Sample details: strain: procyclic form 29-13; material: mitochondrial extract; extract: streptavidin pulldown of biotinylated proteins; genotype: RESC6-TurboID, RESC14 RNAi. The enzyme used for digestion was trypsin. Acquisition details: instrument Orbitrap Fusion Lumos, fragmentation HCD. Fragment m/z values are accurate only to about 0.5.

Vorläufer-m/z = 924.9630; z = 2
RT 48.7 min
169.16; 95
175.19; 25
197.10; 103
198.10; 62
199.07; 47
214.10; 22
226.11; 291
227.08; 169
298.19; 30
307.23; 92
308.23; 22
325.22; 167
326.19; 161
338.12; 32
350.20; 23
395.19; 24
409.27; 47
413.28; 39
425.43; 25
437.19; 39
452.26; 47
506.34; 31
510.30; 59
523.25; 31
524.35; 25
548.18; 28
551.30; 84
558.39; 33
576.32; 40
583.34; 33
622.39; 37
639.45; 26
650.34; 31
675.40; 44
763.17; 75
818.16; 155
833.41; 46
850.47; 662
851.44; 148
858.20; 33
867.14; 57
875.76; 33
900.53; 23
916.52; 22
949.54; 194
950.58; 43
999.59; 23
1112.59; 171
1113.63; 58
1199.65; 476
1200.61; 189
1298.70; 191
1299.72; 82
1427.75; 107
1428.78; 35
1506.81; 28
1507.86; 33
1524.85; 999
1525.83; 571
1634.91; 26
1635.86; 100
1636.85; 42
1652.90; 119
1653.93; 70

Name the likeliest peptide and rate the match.
VPQPEVSYVPNETSFR, probability 0.99

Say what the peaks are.
m/z 169.16: a2
m/z 175.19: y1
m/z 197.10: b2
m/z 307.23: b3-H2O
m/z 325.22: b3
m/z 409.27: y3
m/z 510.30: y4
m/z 523.25: a5
m/z 551.30: b5
m/z 639.45: y5
m/z 650.34: b6
m/z 763.17: y13^2+
m/z 818.16: y14-H2O^2+
m/z 833.41: y7-NH3
m/z 850.47: y7
m/z 851.44: y7 isotope
m/z 900.53: b8
m/z 949.54: y8
m/z 950.58: y8 isotope
m/z 999.59: b9
m/z 1112.59: y9
m/z 1113.63: y9 isotope
m/z 1199.65: y10
m/z 1200.61: y10 isotope
m/z 1298.70: y11
m/z 1299.72: y11 isotope
m/z 1427.75: y12
m/z 1428.78: y12 isotope
m/z 1506.81: y13-H2O
m/z 1507.86: y13-NH3
m/z 1524.85: y13
m/z 1525.83: y13 isotope
m/z 1634.91: y14-H2O
m/z 1635.86: y14-NH3
m/z 1636.85: y14-NH3 isotope
m/z 1652.90: y14
m/z 1653.93: y14 isotope

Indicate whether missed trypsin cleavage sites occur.
No missed sites.